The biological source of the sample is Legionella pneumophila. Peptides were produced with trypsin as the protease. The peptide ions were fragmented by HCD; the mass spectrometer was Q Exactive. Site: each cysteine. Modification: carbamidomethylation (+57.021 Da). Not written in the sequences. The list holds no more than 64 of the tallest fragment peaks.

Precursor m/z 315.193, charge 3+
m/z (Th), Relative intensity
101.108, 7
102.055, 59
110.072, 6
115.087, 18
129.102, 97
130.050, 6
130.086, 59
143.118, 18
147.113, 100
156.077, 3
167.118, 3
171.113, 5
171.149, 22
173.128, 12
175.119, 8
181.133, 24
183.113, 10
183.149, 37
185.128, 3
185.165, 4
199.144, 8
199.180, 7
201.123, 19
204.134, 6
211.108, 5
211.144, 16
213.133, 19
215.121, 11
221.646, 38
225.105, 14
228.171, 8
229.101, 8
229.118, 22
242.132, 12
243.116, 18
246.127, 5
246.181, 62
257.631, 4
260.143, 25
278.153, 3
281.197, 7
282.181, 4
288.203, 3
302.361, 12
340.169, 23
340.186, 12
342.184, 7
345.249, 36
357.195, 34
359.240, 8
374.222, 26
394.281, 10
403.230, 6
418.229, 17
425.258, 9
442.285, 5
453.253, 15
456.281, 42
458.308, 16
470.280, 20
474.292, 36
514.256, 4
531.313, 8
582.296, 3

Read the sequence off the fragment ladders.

In neutral form, the 3+ precursor at m/z 315.193 has a mass of 942.557 Da.

Reading from the C-terminal end, the y series starts at water plus a proton (19.018):
y1 147.113: +128.095 = K
y2 246.181: +99.068 = V
y3 345.249: +99.068 = V
y4 474.292: +129.043 = E
Gap between the last y ion and the whole peptide (MH+): 469.27 = an unread stretch

b fragments, read from the N-terminus, starting with one proton (1.007):
b2 260.143: +259.136 = a gap (could be K + M, in either order)
b3 357.195: +97.052 = P
b4 470.280: +113.085 = L/I

That gives [259.136 Da]PLEVVK; these steps do not settle the rest. Leu and Ile weigh the same, so both are written L.

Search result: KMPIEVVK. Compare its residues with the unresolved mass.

- KM: calculated 259.135, observed 259.136
Whole peptide: calculated 942.557 Da, measured 942.557.

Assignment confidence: almost certain
Identified fragments: 147.11 y1, 246.18 y2, 345.25 y3, 173.13 y3^2, 474.29 y4, 260.14 b2, 357.20 b3, 470.28 b4, 129.10 y1-H2O, 130.09 y1-NH3, 228.17 y2-H2O, 456.28 y4-H2O, 242.13 b2-H2O, 243.12 b2-NH3, 340.17 b3-NH3, 453.25 b4-NH3, 582.30 b5-NH3, 101.11 a1, 442.29 a4, 171.15 internal-VV-CO, 183.15 internal-PI-CO, 199.14 internal-VV, 201.12 internal-EV-CO, 211.11 internal-EV-H2O, 211.14 internal-PI, 229.10 internal-MP, 229.12 internal-EV, 340.19 internal-PIE, 342.18 internal-MPI, 102.06 immonium E